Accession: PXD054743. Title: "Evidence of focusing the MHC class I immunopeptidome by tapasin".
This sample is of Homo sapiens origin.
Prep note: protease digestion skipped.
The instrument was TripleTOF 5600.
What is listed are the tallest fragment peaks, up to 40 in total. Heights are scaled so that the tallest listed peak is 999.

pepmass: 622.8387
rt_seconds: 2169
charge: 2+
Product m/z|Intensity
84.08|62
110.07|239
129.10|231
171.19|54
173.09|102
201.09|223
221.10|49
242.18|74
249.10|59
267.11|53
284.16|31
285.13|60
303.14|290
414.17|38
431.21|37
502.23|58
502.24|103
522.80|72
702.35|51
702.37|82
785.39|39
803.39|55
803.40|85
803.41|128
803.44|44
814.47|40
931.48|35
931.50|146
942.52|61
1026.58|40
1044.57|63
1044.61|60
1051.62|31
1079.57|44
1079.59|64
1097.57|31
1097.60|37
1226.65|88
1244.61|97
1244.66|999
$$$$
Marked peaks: immonium K-NH3 = 84.08, immonium H = 110.07, a2 = 173.09, b2 = 201.09, y2 = 303.14, y3-NH3 = 414.17, y3 = 431.21, y4 = 502.24, y9++ = 522.80, y6 = 702.35, y7-H2O = 785.39, y7 = 803.41, b8 = 814.47, y8 = 931.50, b9 = 942.52, y9-H2O = 1026.58, y9 = 1044.57, b10 = 1079.59, p = 1244.66
Leading candidate: AELKTSLAQHF 99%
Modifications: none
Formula: C56H89N15O17
Theoretical neutral mass: 1243.6561 Da
Matched intensity: 67%
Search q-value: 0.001
Source protein: tRNA (uracil-5-)-methyltransferase homolog A (TRMT2A, Q8IZ69)
Position in protein: 343-353
Organism: Homo sapiens
Precursor neutral mass: 1243.663 Da
Order taken from the database: A1-E2, S6-L7